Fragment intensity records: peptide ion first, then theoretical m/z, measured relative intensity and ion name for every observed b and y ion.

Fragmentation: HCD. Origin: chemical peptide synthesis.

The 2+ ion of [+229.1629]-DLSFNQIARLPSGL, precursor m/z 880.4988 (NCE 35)
<pre>
- 132.102 | 1 = y1
- 189.123 | 2 = y2
- 276.155 | 7 = y3
- 345.197 | 100 = b1
- 373.208 | 49 = y4
- 458.281 | 33 = b2
- 486.292 | 11 = y5
- 545.313 | 38 = b3
- 637.856 | 52 = b9²⁺
- 642.393 | 10 = y6
- 692.382 | 18 = b4
- 694.398 | 15 = b10²⁺
- 713.430 | 15 = y7
- 742.925 | 3 = b11²⁺
- 786.441 | 4 = b12²⁺
- 806.425 | 20 = b5
- 814.952 | 7 = b13²⁺
- 826.515 | 10 = y8
- 934.483 | 32 = b6
- 954.573 | 9 = y9
- 1047.567 | 12 = b7
- 1068.616 | 10 = y10
- 1118.604 | 8 = b8
- 1215.684 | 10 = y11
- 1274.705 | 3 = b9
- 1302.716 | 19 = y12
- 1387.790 | 2 = b10
- 1415.801 | 20 = y13
</pre>

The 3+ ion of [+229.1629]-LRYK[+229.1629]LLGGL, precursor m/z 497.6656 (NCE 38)
<pre>
- 132.102 | 100 = y1
- 189.123 | 84 = y2
- 246.145 | 35 = y3
- 250.181 | 32 = b2²⁺
- 331.713 | 3 = b3²⁺
- 343.254 | 16 = b1
- 359.229 | 13 = y4
- 472.313 | 3 = y5
- 499.355 | 3 = b2
- 510.342 | 10 = b4²⁺
- 566.884 | 26 = b5²⁺
- 574.871 | 35 = y8²⁺
- 623.426 | 16 = b6²⁺
- 651.937 | 19 = b7²⁺
- 662.419 | 13 = b3
- 680.447 | 23 = b8²⁺
- 829.571 | 6 = y6
- 992.634 | 10 = y7
</pre>

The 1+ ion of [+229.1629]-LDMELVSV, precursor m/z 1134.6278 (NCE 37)
<pre>
- 205.118 | 2 = y2
- 343.254 | 17 = b1
- 458.281 | 80 = b2
- 589.322 | 26 = b3
- 718.364 | 100 = b4
- 831.448 | 37 = b5
- 930.517 | 9 = b6
- 1017.549 | 2 = b7
</pre>

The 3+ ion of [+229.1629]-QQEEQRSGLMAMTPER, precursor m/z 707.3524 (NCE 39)
<pre>
- 175.119 | 91 = y1
- 358.229 | 26 = b1
- 401.214 | 22 = y3
- 486.287 | 17 = b2
- 502.262 | 16 = y4
- 514.770 | 12 = b6²⁺
- 558.286 | 4 = b7²⁺
- 586.797 | 5 = b8²⁺
- 615.330 | 30 = b3
- 633.302 | 17 = y5
- 643.339 | 21 = b9²⁺
- 688.842 | 57 = y12²⁺
- 704.340 | 28 = y6
- 708.859 | 34 = b10²⁺
- 744.373 | 100 = b4
- 753.364 | 12 = y13²⁺
- 809.898 | 28 = b12²⁺
- 817.885 | 5 = y14²⁺
- 835.380 | 22 = y7
- 860.421 | 22 = b13²⁺
- 872.431 | 13 = b5
- 881.914 | 12 = y15²⁺
- 948.464 | 6 = y8
- 973.469 | 22 = b15²⁺
- 1005.486 | 12 = y9
- 1092.518 | 19 = y10
</pre>

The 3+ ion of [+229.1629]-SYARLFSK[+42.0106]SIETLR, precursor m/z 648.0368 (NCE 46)
<pre>
- 175.119 | 100 = y1
- 288.203 | 19 = y2
- 317.202 | 18 = b1
- 354.206 | 12 = b4²⁺
- 389.251 | 28 = y3
- 480.266 | 42 = b2
- 518.293 | 11 = y4
- 527.798 | 9 = b7²⁺
- 551.303 | 27 = b3
- 612.851 | 14 = b8²⁺
- 656.367 | 24 = b9²⁺
- 718.409 | 27 = y6
- 888.515 | 12 = y7
- 975.547 | 23 = y8
- 1054.588 | 11 = b7
- 1122.615 | 14 = y9
</pre>

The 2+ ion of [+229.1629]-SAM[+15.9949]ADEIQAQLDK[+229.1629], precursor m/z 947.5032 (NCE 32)
<pre>
- 317.202 | 16 = b1
- 376.276 | 100 = y1
- 388.239 | 18 = b2
- 491.303 | 23 = y2
- 535.275 | 9 = b3
- 604.387 | 22 = y3
- 606.312 | 4 = b4
- 721.339 | 17 = b5
- 732.445 | 16 = y4
- 803.482 | 24 = y5
- 850.381 | 14 = b6
- 931.541 | 23 = y6
- 963.465 | 11 = b7
- 1044.625 | 14 = y7
- 1091.524 | 9 = b8
- 1162.561 | 6 = b9
- 1173.668 | 24 = y8
- 1288.695 | 9 = y9
- 1290.620 | 6 = b10
- 1359.732 | 10 = y10
- 1403.704 | 3 = b11
- 1506.767 | 2 = y11
- 1518.731 | 12 = b12
- 1577.804 | 2 = y12
</pre>

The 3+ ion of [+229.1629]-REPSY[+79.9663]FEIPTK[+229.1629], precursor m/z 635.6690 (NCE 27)
<pre>
- 287.692 | 33 = y3²⁺
- 344.234 | 5 = y4²⁺
- 350.203 | 1 = b4²⁺
- 376.276 | 10 = y1
- 386.271 | 1 = b1
- 471.718 | 7 = b5²⁺
- 477.323 | 8 = y2
- 515.314 | 3 = b2
- 545.252 | 6 = b6²⁺
- 574.376 | 100 = y3
- 609.773 | 56 = b7²⁺
- 666.315 | 75 = b8²⁺
- 687.460 | 9 = y4
- 695.846 | 2 = y9²⁺
- 714.842 | 2 = b9²⁺
- 816.503 | 2 = y5
- 963.571 | 1 = y6
- 1218.539 | 3 = b7
- 1331.623 | 4 = b8
</pre>

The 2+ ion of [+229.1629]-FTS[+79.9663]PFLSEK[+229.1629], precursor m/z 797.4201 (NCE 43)
<pre>
- 376.276 | 91 = y1
- 377.239 | 100 = b1
- 478.286 | 36 = b2
- 505.318 | 33 = y2
- 592.350 | 71 = y3
- 705.434 | 29 = y4
- 852.503 | 12 = y5
- 949.556 | 31 = y6
</pre>

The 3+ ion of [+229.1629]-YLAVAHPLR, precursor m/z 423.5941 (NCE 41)
<pre>
- 175.119 | 62 = y1
- 193.132 | 4 = y3²⁺
- 261.661 | 4 = y4²⁺
- 288.203 | 9 = y2
- 385.256 | 74 = y3
- 393.234 | 67 = b1
- 506.318 | 80 = b2
- 522.315 | 11 = y4
- 577.355 | 100 = b3
- 593.352 | 13 = y5
- 676.423 | 30 = b4
- 692.420 | 3 = y6
- 747.460 | 6 = b5
- 763.457 | 3 = y7
- 876.541 | 1 = y8
</pre>

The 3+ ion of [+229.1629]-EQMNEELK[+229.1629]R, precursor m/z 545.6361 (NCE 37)
<pre>
- 175.119 | 100 = y1
- 266.692 | 6 = y2²⁺
- 323.234 | 47 = y3²⁺
- 359.213 | 32 = b1
- 387.755 | 71 = y4²⁺
- 452.277 | 6 = y5²⁺
- 487.271 | 59 = b2
- 509.298 | 9 = y6²⁺
- 574.818 | 12 = y7²⁺
- 618.312 | 35 = b3
- 638.848 | 47 = y8²⁺
- 645.461 | 6 = y3
- 730.895 | 76 = b8²⁺
- 732.355 | 59 = b4
- 774.503 | 6 = y4
- 861.397 | 47 = b5
- 990.440 | 32 = b6
- 1017.589 | 6 = y6
- 1103.524 | 12 = b7
- 1148.630 | 3 = y7
</pre>

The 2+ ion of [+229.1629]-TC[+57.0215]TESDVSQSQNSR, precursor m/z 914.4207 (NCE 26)
<pre>
- 175.119 | 10 = y1
- 331.218 | 17 = b1
- 376.194 | 7 = y3
- 491.249 | 16 = b2
- 591.284 | 9 = y5
- 592.296 | 9 = b3
- 721.339 | 27 = b4
- 806.375 | 21 = y7
- 808.371 | 10 = b5
- 923.398 | 100 = b6
- 1020.470 | 8 = y9
- 1022.466 | 37 = b7
- 1107.503 | 24 = y10
- 1236.545 | 15 = y11
- 1237.557 | 17 = b9
- 1337.593 | 18 = y12
- 1452.647 | 8 = b11
- 1497.623 | 19 = y13
</pre>

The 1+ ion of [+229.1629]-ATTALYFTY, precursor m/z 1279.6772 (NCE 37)
<pre>
- 301.207 | 19 = b1
- 402.255 | 19 = b2
- 503.303 | 50 = b3
- 574.340 | 100 = b4
- 687.424 | 61 = b5
- 850.487 | 20 = b6
- 997.556 | 3 = b7
</pre>

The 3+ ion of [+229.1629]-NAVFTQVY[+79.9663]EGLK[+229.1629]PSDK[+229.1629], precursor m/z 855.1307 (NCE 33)
<pre>
- 344.213 | 22 = b1
- 376.276 | 75 = y1
- 415.250 | 30 = b2
- 491.303 | 4 = y2
- 514.319 | 43 = b3
- 516.826 | 33 = y5²⁺
- 573.368 | 10 = y6²⁺
- 578.335 | 3 = y3
- 601.879 | 51 = y7²⁺
- 661.387 | 21 = b4
- 666.400 | 11 = y8²⁺
- 675.387 | 100 = y4
- 762.435 | 11 = b5
- 787.915 | 14 = y9²⁺
- 837.449 | 12 = y10²⁺
- 890.493 | 16 = b6
- 945.002 | 83 = b12²⁺
- 952.003 | 15 = y12²⁺
- 989.562 | 9 = b7
- 1025.537 | 29 = y13²⁺
- 1032.645 | 7 = y5
- 1075.071 | 8 = y14²⁺
- 1094.558 | 24 = b15²⁺
- 1110.589 | 8 = y15²⁺
- 1361.634 | 6 = b9
</pre>

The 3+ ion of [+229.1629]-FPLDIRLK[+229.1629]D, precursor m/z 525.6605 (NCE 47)
<pre>
- 134.045 | 1 = y1
- 377.239 | 100 = b1
- 380.748 | 6 = y4²⁺
- 437.290 | 100 = y5²⁺
- 474.291 | 10 = b2
- 486.297 | 3 = b6²⁺
- 491.303 | 26 = y2
- 494.803 | 1 = y6²⁺
- 587.375 | 12 = b3
- 599.871 | 10 = y8²⁺
- 604.387 | 33 = y3
- 702.402 | 49 = b4
- 815.486 | 3 = b5
- 873.572 | 3 = y5
- 1198.736 | 1 = y8
</pre>